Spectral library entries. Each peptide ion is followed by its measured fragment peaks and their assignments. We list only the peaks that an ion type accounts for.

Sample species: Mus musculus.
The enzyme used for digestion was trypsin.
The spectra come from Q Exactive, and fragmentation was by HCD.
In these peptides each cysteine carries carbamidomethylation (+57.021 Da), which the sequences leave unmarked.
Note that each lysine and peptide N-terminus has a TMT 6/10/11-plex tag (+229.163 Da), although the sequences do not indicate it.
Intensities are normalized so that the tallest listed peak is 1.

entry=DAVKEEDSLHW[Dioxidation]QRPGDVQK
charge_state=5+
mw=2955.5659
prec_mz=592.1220
110.072 | 0.89 immonium H; 230.171 | 0.47 whole tag; 244.157 | 0.05 y_2-NH3 2+; 270.109 | 0.08 int PGD; 345.198 | 0.18 b_1
356.136 | 0.07 int HW[Dioxidation]; 376.276 | 0.38 y_1; 416.235 | 0.15 b_2; 436.756 | 0.05 y_6 2+; 436.785 | 0.23 b_4 2+
487.308 | 0.24 a_3; 501.307 | 0.21 b_5 2+; 504.335 | 0.22 y_2; 504.603 | 0.22 y_10 3+; 514.807 | 0.06 y_7 2+
515.305 | 0.13 b_3; 565.828 | 0.17 b_6 2+; 570.326 | 0.06 y_8-NH3 2+; 578.836 | 0.15 y_8 2+; 603.404 | 0.33 y_3
614.336 | 0.04 b_7-H2O 2+; 623.341 | 1.00 b_7 2+; 657.851 | 0.21 b_8-H2O 2+; 666.857 | 0.42 b_8 2+; 679.357 | 0.34 y_9-NH3 2+
687.871 | 0.17 y_9 2+; 688.372 | 0.20 y_9 2+ isotope; 714.391 | 0.05 b_9-H2O 2+; 723.399 | 0.12 b_9 2+; 723.901 | 0.12 b_9 2+ isotope
756.400 | 0.20 y_10 2+; 756.902 | 0.22 y_10 2+ isotope; 785.397 | 0.07 b_16 3+; 872.503 | 0.13 y_6
END
Match confidence: 90%

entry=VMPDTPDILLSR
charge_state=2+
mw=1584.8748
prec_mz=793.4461
112.087 | 0.03 immonium R-NH3; 158.092 | 0.07 y_1-NH3; 175.119 | 0.19 y_1; 185.092 | 0.02 int PD-CO; 199.181 | 0.03 int IL-CO
201.124 | 0.02 int LS; 213.087 | 0.15 int PD; 227.176 | 0.06 int IL; 230.170 | 1.00 whole tag; 245.125 | 0.05 y_2-NH3
262.151 | 0.04 y_2; 296.124 | 0.02 int PDT-H2O; 301.244 | 0.43 a_1; 314.135 | 0.06 int PDT; 326.171 | 0.07 int PDI
329.239 | 0.69 b_1; 358.208 | 0.06 y_3-NH3; 375.235 | 0.03 y_3; 427.219 | 0.02 int TPDI; 432.285 | 0.07 a_2
439.255 | 0.03 int PDIL; 460.279 | 0.31 b_2; 471.293 | 0.01 y_4-NH3; 488.320 | 0.04 y_4; 526.216 | 0.03 int PDTPD
583.391 | 0.02 y_5-H2O; 601.404 | 0.46 y_5; 672.359 | 0.21 b_4; 699.406 | 0.02 y_6-NH3; 716.430 | 0.02 y_6
773.406 | 0.08 b_5; 813.483 | 0.06 y_7; 896.520 | 0.02 y_8-H2O; 914.531 | 0.22 y_8; 985.485 | 0.16 b_7
1012.529 | 0.02 y_9-NH3; 1029.553 | 0.02 y_9; 1098.573 | 0.03 b_8; 1126.612 | 0.08 y_10; 1257.653 | 0.05 y_11
END
Match confidence: 99%

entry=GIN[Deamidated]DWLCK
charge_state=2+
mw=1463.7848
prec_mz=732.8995
159.092 | 0.04 immonium W; 230.170 | 0.82 whole tag; 259.197 | 0.13 a_1; 274.121 | 0.02 int LC; 287.192 | 0.51 b_1
372.281 | 0.36 a_2; 376.276 | 0.24 y_1; 400.276 | 0.29 b_2; 417.140 | 0.02 int N[Deamidated]DW; 515.303 | 1.00 b_3
536.307 | 0.37 y_2; 630.329 | 0.48 b_4; 649.391 | 0.13 y_3; 816.408 | 0.06 b_5; 835.470 | 0.33 y_4
901.496 | 0.04 a_6; 929.491 | 0.04 b_6; 933.478 | 0.02 y_5-NH3; 950.497 | 0.33 y_5; 1065.524 | 0.11 y_6
END
Match confidence: 99%